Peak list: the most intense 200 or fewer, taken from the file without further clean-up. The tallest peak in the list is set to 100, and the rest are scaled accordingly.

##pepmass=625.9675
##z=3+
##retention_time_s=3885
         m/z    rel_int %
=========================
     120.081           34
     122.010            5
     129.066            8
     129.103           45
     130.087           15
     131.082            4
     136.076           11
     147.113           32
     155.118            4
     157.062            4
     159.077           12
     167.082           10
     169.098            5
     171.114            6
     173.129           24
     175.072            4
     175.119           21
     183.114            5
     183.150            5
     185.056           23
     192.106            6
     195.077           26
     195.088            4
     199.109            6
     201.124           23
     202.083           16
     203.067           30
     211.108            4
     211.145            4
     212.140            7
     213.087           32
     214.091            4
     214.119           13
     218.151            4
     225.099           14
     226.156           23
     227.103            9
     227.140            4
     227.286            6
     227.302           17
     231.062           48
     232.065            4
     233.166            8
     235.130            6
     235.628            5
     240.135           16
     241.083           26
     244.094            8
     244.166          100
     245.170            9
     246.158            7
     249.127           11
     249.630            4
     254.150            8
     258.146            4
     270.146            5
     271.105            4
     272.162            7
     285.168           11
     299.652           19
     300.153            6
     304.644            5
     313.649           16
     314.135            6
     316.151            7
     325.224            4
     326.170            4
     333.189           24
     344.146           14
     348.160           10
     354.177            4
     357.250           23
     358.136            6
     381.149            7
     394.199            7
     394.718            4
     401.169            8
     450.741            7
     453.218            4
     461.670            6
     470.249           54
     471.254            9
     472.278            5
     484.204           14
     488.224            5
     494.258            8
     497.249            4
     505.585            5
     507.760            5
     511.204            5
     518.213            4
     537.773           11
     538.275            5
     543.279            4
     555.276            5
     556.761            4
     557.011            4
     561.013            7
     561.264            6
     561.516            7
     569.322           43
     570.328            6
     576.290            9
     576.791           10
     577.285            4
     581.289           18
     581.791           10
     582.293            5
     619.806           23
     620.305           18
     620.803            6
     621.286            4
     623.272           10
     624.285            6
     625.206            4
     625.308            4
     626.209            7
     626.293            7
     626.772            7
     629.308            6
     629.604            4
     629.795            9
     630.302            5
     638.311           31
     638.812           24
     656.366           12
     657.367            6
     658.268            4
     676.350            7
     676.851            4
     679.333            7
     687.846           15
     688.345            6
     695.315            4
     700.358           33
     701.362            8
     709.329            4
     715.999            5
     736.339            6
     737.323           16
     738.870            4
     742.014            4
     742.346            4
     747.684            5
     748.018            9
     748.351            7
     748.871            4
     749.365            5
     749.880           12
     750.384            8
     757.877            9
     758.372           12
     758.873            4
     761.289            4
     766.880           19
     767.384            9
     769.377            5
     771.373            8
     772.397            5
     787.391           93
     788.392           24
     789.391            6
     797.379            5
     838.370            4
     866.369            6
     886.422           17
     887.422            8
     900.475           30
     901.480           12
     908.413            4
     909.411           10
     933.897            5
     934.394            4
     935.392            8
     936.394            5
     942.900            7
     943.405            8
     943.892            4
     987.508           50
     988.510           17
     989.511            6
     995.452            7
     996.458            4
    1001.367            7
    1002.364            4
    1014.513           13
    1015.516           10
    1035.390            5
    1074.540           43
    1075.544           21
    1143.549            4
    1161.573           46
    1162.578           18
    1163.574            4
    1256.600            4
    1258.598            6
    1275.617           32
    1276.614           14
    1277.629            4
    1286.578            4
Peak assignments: y1 175.119, y2 246.158, y3 333.189, y4 470.249, y4^2+ 235.628, y5 569.322, y6 700.358, y7 787.391, y7^2+ 394.199, y8 900.475, y8^2+ 450.741, y9 987.508, y9^2+ 494.258, y10 1074.540, y10^2+ 537.773, y11 1161.573, y11^2+ 581.289, y12 1275.617, y12^2+ 638.311, y13^2+ 687.846, y15^2+ 766.880, b2 231.062, b3 344.146, b4 401.169, y4-NH3 453.218, y7-H2O 769.377, y12-NH3 1258.598, y12-H2O^2+ 629.308, y12-NH3^2+ 629.795, y13-NH3^2+ 679.333, y15-H2O^2+ 757.877, y15-NH3^2+ 758.372, b5-H2O 484.204, a2 203.067, a3 316.151, GT-CO internal 131.082, SS-H2O internal 157.062, GT internal 159.077, LG internal 171.114, TV-CO internal 173.129, SS internal 175.072, TV-H2O internal 183.114, TV internal 201.124, NS internal 202.083, VN internal 214.119, HS internal 225.099, GTV-H2O internal 240.135, LGT-H2O internal 254.150, GTV internal 258.146, LGT internal 272.162, b2 isotope 232.065, y4 isotope 471.254, y10^2+ isotope 538.275, y5 isotope 570.328, y11^2+ isotope 581.791, y11^2+ 2nd isotope 582.293, y12-NH3^2+ isotope 630.302, y12^2+ isotope 638.812, y13^2+ isotope 688.345, y6 isotope 701.362, y15-NH3^2+ isotope 758.873, y15^2+ isotope 767.384, y7 isotope 788.392, y7 2nd isotope 789.391, y8 isotope 901.480, y9 isotope 988.510, y9 2nd isotope 989.511, y10 isotope 1075.544, y11 isotope 1162.578, y11 2nd isotope 1163.574, y12 isotope 1276.614
Matches: {"DDLGTVNSSSLSMVHSAR": "99%"}
Monoisotopic mass: 1874.8792 Da
Error: +0.8 ppm
Bonds covered: 16 of 17
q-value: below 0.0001
Neutral mass: 1874.881 Da

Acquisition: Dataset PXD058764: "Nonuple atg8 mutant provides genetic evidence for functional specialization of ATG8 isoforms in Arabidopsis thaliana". The sample derives from Arabidopsis thaliana. Experimental condition: strain: Col-0; material: seedlings, 7-day-old; extract: streptavidin pull-down of biotinylated proteins, on-bead trypsin digest. The protein sample was treated with trypsin for digestion. How were the spectra acquired? On Orbitrap Exploris 480, using HCD.